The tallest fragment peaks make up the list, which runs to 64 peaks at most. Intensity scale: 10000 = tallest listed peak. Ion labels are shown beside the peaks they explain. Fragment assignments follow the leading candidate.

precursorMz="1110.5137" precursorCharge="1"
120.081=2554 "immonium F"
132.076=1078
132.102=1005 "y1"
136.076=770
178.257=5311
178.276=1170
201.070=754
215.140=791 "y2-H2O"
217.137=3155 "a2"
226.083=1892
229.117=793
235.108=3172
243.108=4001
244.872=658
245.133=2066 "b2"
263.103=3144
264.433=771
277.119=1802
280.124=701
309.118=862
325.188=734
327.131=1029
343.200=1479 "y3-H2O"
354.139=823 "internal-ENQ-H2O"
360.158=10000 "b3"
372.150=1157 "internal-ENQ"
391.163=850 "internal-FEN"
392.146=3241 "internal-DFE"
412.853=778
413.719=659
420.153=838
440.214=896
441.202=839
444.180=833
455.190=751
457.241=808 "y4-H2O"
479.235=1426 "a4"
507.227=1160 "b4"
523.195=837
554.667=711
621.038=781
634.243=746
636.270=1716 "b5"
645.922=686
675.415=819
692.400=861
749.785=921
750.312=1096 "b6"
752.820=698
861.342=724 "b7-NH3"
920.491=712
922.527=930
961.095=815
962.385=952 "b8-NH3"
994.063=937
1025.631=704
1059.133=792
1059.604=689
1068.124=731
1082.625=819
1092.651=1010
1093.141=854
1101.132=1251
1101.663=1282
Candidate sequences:
1. MLDFENQTL, confident, 99%
Mods: none
Elemental formula: C48H75N11O17S
Precursor error: +0.1 ppm
Intensity explained: 40%
Precursor neutral mass: 1109.506 Da
Order taken from the database: M1-L2, Q7-T8

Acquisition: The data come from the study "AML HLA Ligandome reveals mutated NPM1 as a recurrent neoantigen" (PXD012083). Biological source: Homo sapiens. Experimental condition: clinical group: acute myeloid leukemia; extract: HLA-bound peptides (immunoprecipitation). Protease: none. Fragmentation was done with HCD.